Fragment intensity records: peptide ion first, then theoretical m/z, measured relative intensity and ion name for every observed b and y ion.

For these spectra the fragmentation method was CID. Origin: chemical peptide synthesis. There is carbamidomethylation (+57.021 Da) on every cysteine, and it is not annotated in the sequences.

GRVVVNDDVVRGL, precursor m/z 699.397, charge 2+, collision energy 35
[214.130, 2] "b2"
[313.198, 3] "b3"
[329.698, 1] "y6++"
[345.224, 6] "y3"
[412.267, 6] "b4"
[428.220, 2] "b8++"
[444.293, 5] "y4"
[493.767, 1] "y9++"
[511.335, 9] "b5"
[527.288, 4] "b10++"
[543.361, 88] "y5"
[592.835, 2] "y11++"
[605.339, 58] "b11++"
[625.378, 11] "b6"
[633.849, 22] "b12++"
[658.388, 77] "y6"
[670.886, 10] "y12++"
[740.405, 80] "b7"
[773.415, 5] "y7"
[855.432, 100] "b8"
[887.458, 20] "y8"
[954.500, 19] "b9"
[986.527, 21] "y9"
[1053.569, 14] "b10"
[1085.595, 11] "y10"
[1184.663, 13] "y11"

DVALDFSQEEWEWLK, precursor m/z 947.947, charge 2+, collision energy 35
[286.140, 9] "b3"
[399.224, 10] "b4"
[446.276, 38] "y3"
[514.251, 13] "b5"
[574.275, 4] "y8++"
[575.319, 53] "y4"
[661.319, 29] "b6"
[691.325, 2] "y10++"
[748.351, 18] "b7"
[761.398, 55] "y5"
[805.380, 28] "y12++"
[840.899, 36] "y13++"
[876.410, 14] "b8"
[890.441, 42] "y6"
[1005.452, 23] "b9"
[1019.483, 53] "y7"
[1134.495, 34] "b10"
[1147.542, 37] "y8"
[1234.574, 100] "y9"
[1320.574, 41] "b11"
[1381.642, 54] "y10"
[1449.617, 46] "b12"
[1496.669, 74] "y11"
[1609.753, 9] "y12"
[1635.696, 24] "b13"
[1680.790, 3] "y13"
[1748.780, 28] "b14"

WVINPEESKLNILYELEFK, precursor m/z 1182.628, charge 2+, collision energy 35
[423.224, 2] "y3"
[513.282, 8] "b4"
[536.308, 12] "y4"
[610.335, 1] "b5"
[641.358, 4] "y10++"
[665.350, 14] "y5"
[712.383, 2] "b12++"
[739.377, 3] "b6"
[768.925, 3] "b13++"
[813.443, 4] "y13++"
[828.414, 30] "y6"
[850.456, 7] "b14++"
[868.420, 9] "b7"
[914.978, 6] "b15++"
[926.491, 63] "y15++"
[941.498, 35] "y7"
[955.452, 6] "b8"
[971.520, 7] "b16++"
[983.512, 74] "y16++"
[1036.041, 9] "b17++"
[1040.054, 66] "y17++"
[1054.582, 16] "y8"
[1083.547, 13] "b9"
[1089.588, 12] "y18++"
[1109.575, 10] "b18++"
[1168.625, 44] "y9"
[1196.631, 11] "b10"
[1281.709, 48] "y10"
[1310.674, 13] "b11"
[1409.804, 14] "y11"
[1423.758, 22] "b12"
[1496.836, 45] "y12"
[1536.842, 19] "b13"
[1625.879, 23] "y13"
[1699.905, 17] "b14"
[1754.921, 11] "y14"
[1828.948, 16] "b15"
[1851.974, 100] "y15"
[1942.032, 10] "b16"
[1966.017, 20] "y16"

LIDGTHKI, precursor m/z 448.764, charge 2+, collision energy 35
[227.175, 26] "b2"
[260.197, 7] "y2"
[278.166, 1] "y5++"
[335.680, 8] "y6++"
[342.202, 9] "b3"
[383.216, 10] "b7++"
[392.222, 29] "y7++"
[397.256, 4] "y3"
[399.224, 2] "b4"
[498.303, 2] "y4"
[555.325, 19] "y5"
[637.330, 6] "b6"
[670.352, 100] "y6"
[765.425, 6] "b7"
[783.436, 10] "y7"

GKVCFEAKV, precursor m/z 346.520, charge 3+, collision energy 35
[118.086, 7] "y1"
[159.113, 2] "y3++"
[186.124, 9] "b2"
[223.634, 8] "y4++"
[246.181, 3] "y2"
[285.192, 3] "b3"
[296.649, 100] "b5++"
[297.168, 36] "y5++"
[317.218, 39] "y3"
[361.171, 29] "b6++"
[377.184, 3] "y6++"
[426.718, 25] "y7++"
[445.223, 19] "b4"
[446.261, 33] "y4"
[460.737, 38] "b8++"
[490.765, 2] "y8++"
[592.291, 7] "b5"
[593.329, 9] "y5"

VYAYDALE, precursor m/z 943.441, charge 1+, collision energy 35
[334.176, 2] "b3"
[447.209, 2] "y4"
[610.272, 7] "y5"
[612.266, 8] "b5"
[681.309, 11] "y6"
[683.304, 25] "b6"
[796.388, 100] "b7"
[844.372, 1] "y7"

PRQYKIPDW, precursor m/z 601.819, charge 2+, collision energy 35
[205.097, 8] "y1"
[254.161, 2] "b2"
[320.124, 10] "y2"
[337.193, 1] "b5++"
[382.220, 1] "b3"
[393.735, 10] "b6++"
[417.177, 46] "y3"
[442.261, 4] "b7++"
[475.243, 1] "y7++"
[499.775, 49] "b8++"
[530.261, 21] "y4"
[545.283, 6] "b4"
[553.293, 3] "y8++"
[658.356, 7] "y5"
[673.378, 25] "b5"
[786.462, 100] "b6"
[821.419, 3] "y6"
[998.542, 4] "b8"

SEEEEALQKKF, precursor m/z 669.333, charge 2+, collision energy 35
[217.082, 31] "b2"
[294.181, 47] "y2"
[346.124, 21] "b3"
[367.732, 11] "y6++"
[422.276, 46] "y3"
[432.253, 3] "y7++"
[475.167, 16] "b4"
[496.774, 16] "y8++"
[522.746, 3] "b9++"
[550.335, 33] "y4"
[561.295, 100] "y9++"
[586.793, 40] "b10++"
[604.210, 16] "b5"
[625.817, 10] "y10++"
[663.419, 3] "y5"
[675.247, 19] "b6"
[734.456, 62] "y6"
[788.331, 46] "b7"
[863.499, 49] "y7"
[916.389, 34] "b8"
[992.541, 34] "y8"
[1044.484, 21] "b9"
[1121.584, 27] "y9"
[1172.579, 9] "b10"

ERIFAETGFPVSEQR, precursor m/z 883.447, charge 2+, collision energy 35
[286.151, 5] "b2"
[303.178, 18] "y2"
[519.252, 3] "y4"
[546.303, 2] "b4"
[617.341, 7] "b5"
[618.321, 3] "y5"
[715.373, 23] "y6"
[746.383, 25] "b6"
[796.391, 2] "b14++"
[818.926, 100] "y14++"
[847.431, 7] "b7"
[862.442, 12] "y7"
[904.452, 3] "b8"
[919.463, 13] "y8"
[1020.511, 38] "y9"
[1051.521, 22] "b9"
[1149.553, 12] "y10"
[1220.591, 12] "y11"
[1247.642, 10] "b11"
[1334.674, 3] "b12"
[1367.659, 7] "y12"
[1463.717, 33] "b13"
[1480.743, 10] "y13"
[1591.775, 7] "b14"

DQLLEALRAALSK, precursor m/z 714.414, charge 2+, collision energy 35
[234.145, 12] "y2"
[244.093, 25] "b2"
[347.229, 10] "y3"
[357.177, 24] "b3"
[415.266, 2] "y8++"
[418.266, 4] "y4"
[470.261, 11] "b4"
[479.788, 2] "y9++"
[489.303, 11] "y5"
[505.785, 5] "b9++"
[536.330, 10] "y10++"
[541.304, 3] "b10++"
[592.872, 31] "y11++"
[597.846, 1] "b11++"
[599.304, 4] "b5"
[641.362, 2] "b12++"
[645.404, 22] "y6"
[656.901, 100] "y12++"
[670.341, 5] "b6"
[758.488, 22] "y7"
[783.425, 3] "b7"
[829.525, 43] "y8"
[939.526, 15] "b8"
[958.568, 66] "y9"
[1010.563, 9] "b9"
[1071.652, 40] "y10"
[1081.600, 37] "b10"
[1184.736, 14] "y11"
[1194.684, 52] "b11"
[1281.716, 19] "b12"